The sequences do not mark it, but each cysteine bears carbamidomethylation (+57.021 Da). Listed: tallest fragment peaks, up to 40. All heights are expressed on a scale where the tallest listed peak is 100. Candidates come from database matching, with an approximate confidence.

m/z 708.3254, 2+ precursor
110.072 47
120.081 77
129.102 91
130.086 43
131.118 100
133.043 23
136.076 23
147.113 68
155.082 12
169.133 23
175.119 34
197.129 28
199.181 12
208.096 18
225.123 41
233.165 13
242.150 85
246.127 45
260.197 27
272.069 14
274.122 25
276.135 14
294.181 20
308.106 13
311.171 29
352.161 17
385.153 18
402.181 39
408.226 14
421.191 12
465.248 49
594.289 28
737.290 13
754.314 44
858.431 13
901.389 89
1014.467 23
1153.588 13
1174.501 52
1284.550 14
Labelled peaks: immonium F at 120.081; y1-H2O at 129.102; y1-NH3 at 130.086; immonium C(cam) at 133.043; y1 at 147.113; b2-NH3 at 225.123; b2 at 242.150; internal-CI-CO at 246.127; internal-CI at 274.122; y2 at 294.181; internal-FC at 308.106; b3-NH3 at 385.153; b3 at 402.181; y3 at 408.226; internal-CIF at 421.191; y4 at 465.248; y5 at 594.289; y6-NH3 at 737.290; y6 at 754.314; y7 at 901.389; y8 at 1014.467; y9 at 1174.501; y10-H2O at 1284.550
Proposed peptide: LQCIFCEGNFK
Estimated probability: 99%
Other contenders: none
Elemental formula: C62H94N16O18S2 | Mass error: -0.8 ppm | Share of listed intensity explained: 68% | Cleavages seen: 9 of 10 | Order not shown by the fragments: L1-Q2

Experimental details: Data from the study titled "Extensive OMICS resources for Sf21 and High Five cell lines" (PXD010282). Species listed for the study: Spodoptera frugiperda and Trichoplusia ni. Experimental condition: strain: Sf21; material: cells; extract: tryptic peptides, high pH reversed-phase prefractionated; method: MaxQuant Andromeda peak list, HCD FTMS. The sample was digested using trypsin. The peak lists were processed by MaxQuant, which moves fragments of known charge to their 1+ m/z.